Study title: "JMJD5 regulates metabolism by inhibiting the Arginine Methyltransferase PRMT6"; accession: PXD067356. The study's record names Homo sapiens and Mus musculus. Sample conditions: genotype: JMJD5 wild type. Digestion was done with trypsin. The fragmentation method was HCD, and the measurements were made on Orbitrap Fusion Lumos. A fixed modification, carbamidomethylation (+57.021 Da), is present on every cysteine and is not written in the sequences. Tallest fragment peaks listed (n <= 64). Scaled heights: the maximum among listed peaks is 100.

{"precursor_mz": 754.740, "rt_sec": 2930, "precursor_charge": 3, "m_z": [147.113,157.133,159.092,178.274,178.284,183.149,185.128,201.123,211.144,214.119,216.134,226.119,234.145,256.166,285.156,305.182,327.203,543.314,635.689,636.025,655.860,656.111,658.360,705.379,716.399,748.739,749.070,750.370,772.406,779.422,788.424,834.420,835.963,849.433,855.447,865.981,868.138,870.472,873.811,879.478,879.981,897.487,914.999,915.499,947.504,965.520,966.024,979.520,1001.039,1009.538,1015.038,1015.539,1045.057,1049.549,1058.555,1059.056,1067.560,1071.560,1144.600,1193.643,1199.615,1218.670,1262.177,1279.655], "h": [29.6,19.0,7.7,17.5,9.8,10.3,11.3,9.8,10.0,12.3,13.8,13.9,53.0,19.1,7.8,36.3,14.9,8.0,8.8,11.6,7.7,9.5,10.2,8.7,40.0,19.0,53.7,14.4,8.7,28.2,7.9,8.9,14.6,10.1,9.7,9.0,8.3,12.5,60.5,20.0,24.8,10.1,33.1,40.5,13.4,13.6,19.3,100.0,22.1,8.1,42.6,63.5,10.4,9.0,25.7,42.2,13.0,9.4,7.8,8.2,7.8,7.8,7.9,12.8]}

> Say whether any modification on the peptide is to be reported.
No, there is none to report.

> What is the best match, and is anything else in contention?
{"DLELRRSFAQVLELSAEASK": "99%"}

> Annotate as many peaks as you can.
- 147.11: y1
- 201.12: a2
- 216.13: y2-H2O
- 234.15: y2
- 305.18: y3
- 635.69: y17+++
- 636.03: y17+++ M+1
- 658.36: b11++
- 705.38: y7
- 716.40: y19+++
- 748.74: parent-H2O+++
- 749.07: parent-NH3+++
- 779.42: b13++
- 834.42: y8
- 835.96: b14++
- 870.47: b7
- 879.48: b15++
- 879.98: b15++ M+1
- 915.00: b16++
- 915.50: b16++ M+1
- 947.50: y9
- 979.52: b17++
- 1015.04: b18++
- 1015.54: b18++ M+1
- 1049.55: b19-H2O++
- 1058.56: b19++
- 1059.06: b19++ M+1
- 1071.56: b9-NH3
- 1199.62: b10-NH3